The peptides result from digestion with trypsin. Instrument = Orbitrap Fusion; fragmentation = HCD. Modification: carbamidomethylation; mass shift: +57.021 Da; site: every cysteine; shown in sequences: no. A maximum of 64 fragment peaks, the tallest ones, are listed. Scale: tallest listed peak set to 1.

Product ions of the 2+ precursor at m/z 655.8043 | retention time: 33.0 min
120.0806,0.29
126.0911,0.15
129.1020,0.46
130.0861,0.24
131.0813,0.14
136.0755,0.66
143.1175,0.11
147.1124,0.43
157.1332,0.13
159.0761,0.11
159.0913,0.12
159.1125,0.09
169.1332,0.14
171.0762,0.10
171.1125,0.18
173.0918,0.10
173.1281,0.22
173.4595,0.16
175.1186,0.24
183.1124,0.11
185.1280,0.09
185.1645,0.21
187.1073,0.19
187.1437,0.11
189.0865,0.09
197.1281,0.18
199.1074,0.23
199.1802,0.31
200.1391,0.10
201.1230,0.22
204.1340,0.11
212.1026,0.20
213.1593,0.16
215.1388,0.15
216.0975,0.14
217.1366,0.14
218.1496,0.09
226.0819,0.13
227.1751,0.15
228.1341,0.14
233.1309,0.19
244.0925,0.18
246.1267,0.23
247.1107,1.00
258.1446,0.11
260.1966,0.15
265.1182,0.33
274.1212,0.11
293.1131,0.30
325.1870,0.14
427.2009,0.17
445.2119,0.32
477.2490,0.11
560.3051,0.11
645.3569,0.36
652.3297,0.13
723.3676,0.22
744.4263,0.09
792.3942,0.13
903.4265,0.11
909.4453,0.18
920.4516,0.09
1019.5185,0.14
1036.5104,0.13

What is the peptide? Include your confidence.
SANEWAYNDIK
Confidence: very high
Runners-up: n/a

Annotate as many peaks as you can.
mz,ion
129.1020,y1-H2O
130.0861,y1-NH3
131.0813,a2
136.0755,Y immonium
147.1124,y1
159.0761,b2
159.0913,W immonium
260.1966,y2
652.3297,y5
723.3676,y6
909.4453,y7